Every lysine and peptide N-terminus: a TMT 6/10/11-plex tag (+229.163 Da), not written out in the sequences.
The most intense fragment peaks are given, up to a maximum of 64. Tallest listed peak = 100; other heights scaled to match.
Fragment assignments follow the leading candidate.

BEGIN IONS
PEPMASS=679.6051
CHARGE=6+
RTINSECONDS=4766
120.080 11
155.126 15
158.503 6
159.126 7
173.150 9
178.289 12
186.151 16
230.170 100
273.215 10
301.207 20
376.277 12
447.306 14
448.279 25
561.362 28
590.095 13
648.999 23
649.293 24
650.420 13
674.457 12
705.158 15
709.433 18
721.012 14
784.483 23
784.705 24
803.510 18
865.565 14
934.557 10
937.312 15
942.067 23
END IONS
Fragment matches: y1 (376.277), y2 (447.306), b1 (301.207), b2 (448.279), b3 (561.362), b4 (674.457), b8++ (709.433), a1 (273.215), immonium F (120.080), tag ion (230.170)
Shortlist:
1) AFLIEEQKIVVKVLKAQAQSQKAK (0.90)
Modified residues: only the fixed ones; Elemental formula: C171[13C]24H333N39[15N]6O46; Theoretical neutral mass: 4071.5729 Da; Precursor mass error: +3.5 ppm; Explained intensity: 46%; Bonds covered: 7 of 23

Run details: Organisms in this study: Homo sapiens and Rattus norvegicus. Digestion protease: Arg-C. Instrument: Orbitrap Fusion Lumos; fragmentation: HCD.